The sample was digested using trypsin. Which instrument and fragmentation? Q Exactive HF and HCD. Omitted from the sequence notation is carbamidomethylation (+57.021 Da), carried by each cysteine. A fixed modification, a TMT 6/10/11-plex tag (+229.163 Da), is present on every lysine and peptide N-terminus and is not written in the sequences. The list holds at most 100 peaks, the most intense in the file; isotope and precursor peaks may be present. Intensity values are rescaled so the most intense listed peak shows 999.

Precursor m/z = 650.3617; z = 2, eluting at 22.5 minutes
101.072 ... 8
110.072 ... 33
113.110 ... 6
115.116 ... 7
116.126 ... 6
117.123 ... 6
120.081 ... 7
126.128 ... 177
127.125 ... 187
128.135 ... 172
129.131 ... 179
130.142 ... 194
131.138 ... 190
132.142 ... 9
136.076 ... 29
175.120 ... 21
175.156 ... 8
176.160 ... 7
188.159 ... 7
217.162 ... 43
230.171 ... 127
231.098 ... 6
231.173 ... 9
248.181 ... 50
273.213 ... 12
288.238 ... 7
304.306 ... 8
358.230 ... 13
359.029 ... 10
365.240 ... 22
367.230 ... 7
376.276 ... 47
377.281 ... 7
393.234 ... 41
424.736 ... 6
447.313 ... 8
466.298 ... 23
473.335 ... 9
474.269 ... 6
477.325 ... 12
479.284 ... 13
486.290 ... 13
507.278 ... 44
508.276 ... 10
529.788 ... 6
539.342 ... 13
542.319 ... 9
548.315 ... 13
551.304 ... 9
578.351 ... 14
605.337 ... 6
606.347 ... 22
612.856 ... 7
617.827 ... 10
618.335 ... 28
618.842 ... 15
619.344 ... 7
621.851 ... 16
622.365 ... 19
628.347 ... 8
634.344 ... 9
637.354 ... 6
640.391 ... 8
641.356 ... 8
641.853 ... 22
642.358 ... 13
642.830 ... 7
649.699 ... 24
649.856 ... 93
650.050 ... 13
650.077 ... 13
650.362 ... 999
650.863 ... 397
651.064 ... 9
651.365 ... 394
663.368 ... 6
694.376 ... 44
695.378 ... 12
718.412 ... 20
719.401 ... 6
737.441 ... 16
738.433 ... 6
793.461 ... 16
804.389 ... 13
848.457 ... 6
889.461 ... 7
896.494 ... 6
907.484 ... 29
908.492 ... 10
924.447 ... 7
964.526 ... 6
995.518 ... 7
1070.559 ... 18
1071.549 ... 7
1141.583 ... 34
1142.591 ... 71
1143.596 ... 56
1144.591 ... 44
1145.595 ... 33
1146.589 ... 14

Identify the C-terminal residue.
Lysine, K.

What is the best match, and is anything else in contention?
YNVGCTK, probability 99%

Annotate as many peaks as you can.
reporter: 126.128
reporter: 127.125
reporter: 128.135
reporter: 129.131
reporter: 130.142
reporter: 131.138
reporter isotope: 132.142
imm Y: 136.076
intact tag: 230.171
intact tag isotope: 231.173
a1: 365.240
y1: 376.276
y1 isotope: 377.281
b1: 393.234
y2: 477.325
a2: 479.284
b2: 507.278
a3: 578.351
b3: 606.347
y3-H2O: 619.344
y3: 637.354
parent-H2O^2+: 641.356
parent-NH3^2+: 641.853
parent-NH3^2+ isotope: 642.358
parent^2+: 650.362
parent^2+ isotope: 650.863
parent^2+ 2nd isotope: 651.365
b4: 663.368
y4: 694.376
y4 isotope: 695.378
y6: 907.484
y6 isotope: 908.492
b6: 924.447

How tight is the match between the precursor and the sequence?
The calculated m/z equals 650.3602; accordingly, the error equals +2.3 ppm.

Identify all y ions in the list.
y1, y2, y3, y4 and y6.